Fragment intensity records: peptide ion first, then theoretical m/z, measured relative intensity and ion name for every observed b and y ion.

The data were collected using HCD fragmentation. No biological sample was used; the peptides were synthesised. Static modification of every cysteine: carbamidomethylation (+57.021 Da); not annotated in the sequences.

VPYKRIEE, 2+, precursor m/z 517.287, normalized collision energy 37
m/z = 148.060 rel_int = 4 label = y1
m/z = 197.128 rel_int = 7 label = b2
m/z = 419.227 rel_int = 7 label = y6²⁺
m/z = 467.753 rel_int = 76 label = y7²⁺
m/z = 546.288 rel_int = 11 label = y4
m/z = 674.383 rel_int = 54 label = y5
m/z = 837.446 rel_int = 100 label = y6
m/z = 934.499 rel_int = 44 label = y7

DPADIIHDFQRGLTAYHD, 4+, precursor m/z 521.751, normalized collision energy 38
m/z = 134.045 rel_int = 18 label = y1
m/z = 213.087 rel_int = 27 label = b2
m/z = 271.104 rel_int = 100 label = y2
m/z = 284.124 rel_int = 35 label = b3
m/z = 399.151 rel_int = 11 label = b4
m/z = 434.167 rel_int = 14 label = y3
m/z = 466.733 rel_int = 6 label = y8²⁺
m/z = 487.229 rel_int = 50 label = y12³⁺
m/z = 505.204 rel_int = 6 label = y4
m/z = 524.923 rel_int = 26 label = y13³⁺
m/z = 530.762 rel_int = 8 label = y9²⁺
m/z = 562.618 rel_int = 6 label = y14³⁺
m/z = 600.960 rel_int = 10 label = y15³⁺
m/z = 604.296 rel_int = 31 label = y10²⁺
m/z = 605.300 rel_int = 8 label = b16³⁺
m/z = 606.252 rel_int = 9 label = y5
m/z = 624.639 rel_int = 23 label = y16³⁺
m/z = 625.319 rel_int = 10 label = b6
m/z = 661.810 rel_int = 50 label = y11²⁺
m/z = 730.339 rel_int = 87 label = y12²⁺
m/z = 786.881 rel_int = 24 label = y13²⁺
m/z = 1207.585 rel_int = 8 label = y10

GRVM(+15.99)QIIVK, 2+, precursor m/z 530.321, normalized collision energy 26
m/z = 147.113 rel_int = 50 label = y1
m/z = 246.181 rel_int = 67 label = y2
m/z = 351.192 rel_int = 50 label = b6²⁺
m/z = 407.734 rel_int = 17 label = b7²⁺
m/z = 701.376 rel_int = 50 label = b6
m/z = 814.460 rel_int = 100 label = b7
m/z = 913.529 rel_int = 67 label = b8

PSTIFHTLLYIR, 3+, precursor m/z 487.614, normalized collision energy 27
m/z = 175.119 rel_int = 10 label = y1
m/z = 185.092 rel_int = 19 label = b2
m/z = 286.140 rel_int = 5 label = b3
m/z = 288.203 rel_int = 4 label = y2
m/z = 342.179 rel_int = 25 label = b6²⁺
m/z = 392.703 rel_int = 25 label = b7²⁺
m/z = 399.224 rel_int = 7 label = b4
m/z = 451.266 rel_int = 21 label = y3
m/z = 458.274 rel_int = 20 label = y7²⁺
m/z = 505.787 rel_int = 4 label = b9²⁺
m/z = 531.808 rel_int = 21 label = y8²⁺
m/z = 546.292 rel_int = 10 label = b5
m/z = 564.350 rel_int = 39 label = y4
m/z = 588.350 rel_int = 10 label = y9²⁺
m/z = 638.874 rel_int = 39 label = y10²⁺
m/z = 677.434 rel_int = 46 label = y5
m/z = 682.390 rel_int = 100 label = y11²⁺
m/z = 778.482 rel_int = 53 label = y6
m/z = 915.541 rel_int = 18 label = y7
m/z = 1062.609 rel_int = 13 label = y8

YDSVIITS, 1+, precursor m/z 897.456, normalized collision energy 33
m/z = 207.098 rel_int = 21 label = y2
m/z = 279.098 rel_int = 48 label = b2
m/z = 366.130 rel_int = 100 label = b3
m/z = 465.198 rel_int = 71 label = b4
m/z = 578.282 rel_int = 35 label = b5
m/z = 691.366 rel_int = 6 label = b6